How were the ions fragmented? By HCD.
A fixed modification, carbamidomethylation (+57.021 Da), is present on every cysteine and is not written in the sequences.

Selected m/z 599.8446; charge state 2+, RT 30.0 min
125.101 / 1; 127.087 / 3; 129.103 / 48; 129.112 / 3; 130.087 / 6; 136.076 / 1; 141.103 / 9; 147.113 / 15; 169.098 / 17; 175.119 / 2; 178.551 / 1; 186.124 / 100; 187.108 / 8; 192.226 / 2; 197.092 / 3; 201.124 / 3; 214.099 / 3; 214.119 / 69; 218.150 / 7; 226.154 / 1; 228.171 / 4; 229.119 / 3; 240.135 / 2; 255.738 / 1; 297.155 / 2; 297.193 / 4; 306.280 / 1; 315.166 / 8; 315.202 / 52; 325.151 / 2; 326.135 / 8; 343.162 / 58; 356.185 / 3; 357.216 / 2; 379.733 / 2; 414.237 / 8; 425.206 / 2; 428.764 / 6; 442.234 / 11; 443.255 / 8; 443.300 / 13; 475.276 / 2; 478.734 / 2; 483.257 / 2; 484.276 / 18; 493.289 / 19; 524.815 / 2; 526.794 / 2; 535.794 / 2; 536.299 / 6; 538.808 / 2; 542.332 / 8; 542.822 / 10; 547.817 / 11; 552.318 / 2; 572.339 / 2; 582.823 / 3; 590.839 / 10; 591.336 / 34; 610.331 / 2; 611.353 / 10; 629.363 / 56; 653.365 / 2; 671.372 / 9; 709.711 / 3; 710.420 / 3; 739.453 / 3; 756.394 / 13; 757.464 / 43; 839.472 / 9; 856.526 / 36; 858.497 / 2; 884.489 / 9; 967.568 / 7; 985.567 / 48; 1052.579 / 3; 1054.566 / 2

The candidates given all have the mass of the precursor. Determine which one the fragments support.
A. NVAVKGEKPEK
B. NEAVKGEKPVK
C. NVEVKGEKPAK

Candidate C, NVEVKGEKPAK.

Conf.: 0.99
Fragment assignments:
y1 147.113
y2 218.150
y3 315.202
y4 443.300
y5 572.339
y6 629.363
y7 757.464
y8 856.526
y8++ 428.764
y9 985.567
y9++ 493.289
y10++ 542.822
b2 214.119
b3 343.162
b4 442.234
b7 756.394
b8 884.489
b10 1052.579
b10++ 526.794
y1-H2O 129.103
y1-NH3 130.087
y2-NH3 201.124
y3-H2O 297.193
y6-H2O 611.353
y7-H2O 739.453
y9-H2O 967.568
y9-H2O++ 484.276
b2-NH3 197.092
b3-H2O 325.151
b3-NH3 326.135
b4-NH3 425.206
b5-H2O 552.318
b6-NH3 610.331
a2 186.124
a3 315.166
a4 414.237
parent-H2O++ 590.839
parent-NH3++ 591.336
internal PA-CO 141.103
internal PA 169.098
internal KP 226.154
internal VK 228.171
internal VE 229.119
internal EVK 357.216